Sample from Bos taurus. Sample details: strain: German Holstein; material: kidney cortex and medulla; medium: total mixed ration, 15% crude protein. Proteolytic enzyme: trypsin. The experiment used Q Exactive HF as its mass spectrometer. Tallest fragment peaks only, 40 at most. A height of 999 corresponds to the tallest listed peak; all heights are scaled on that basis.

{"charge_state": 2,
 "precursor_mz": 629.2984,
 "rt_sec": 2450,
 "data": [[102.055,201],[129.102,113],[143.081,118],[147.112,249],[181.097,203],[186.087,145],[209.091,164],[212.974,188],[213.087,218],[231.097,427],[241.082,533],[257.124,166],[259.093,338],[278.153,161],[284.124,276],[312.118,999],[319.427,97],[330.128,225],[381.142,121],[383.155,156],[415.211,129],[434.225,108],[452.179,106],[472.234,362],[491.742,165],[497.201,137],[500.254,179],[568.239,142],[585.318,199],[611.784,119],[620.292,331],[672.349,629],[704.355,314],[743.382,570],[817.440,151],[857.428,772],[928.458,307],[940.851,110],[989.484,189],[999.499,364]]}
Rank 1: EEAANASLGHMK (prob. 99%)
Elemental formula: C51H84N16O19S
Precursor mass error: +0.2 ppm
Explained intensity: 77%
Backbone bonds with an ion: 10 of 11
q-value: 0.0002
Source protein: Isoaspartyl peptidase/L-asparaginase (ASRGL1, Q32LE5)
Protein positions: 245-256
Protein's organism: Bos taurus
Neutral mass: 1256.582 Da
Order taken from the database: none
Matched peaks: 102.055 = a(1), 129.102 = y(1)-18, 143.081 = AA internal, 147.112 = y(1), 186.087 = AN internal, 231.097 = a(2), 241.082 = b(2)-18, 257.124 = AAN internal, 259.093 = b(2), 278.153 = y(2), 312.118 = b(3)-18, 330.128 = b(3), 383.155 = b(4)-18, 415.211 = y(3), 472.234 = y(4), 491.742 = y(10)-17^2, 497.201 = b(5)-18, 500.254 = y(10)^2, 568.239 = b(6)-18, 585.318 = y(5), 620.292 = prec-18^2, 672.349 = y(6), 743.382 = y(7), 857.428 = y(8), 928.458 = y(9), 999.499 = y(10)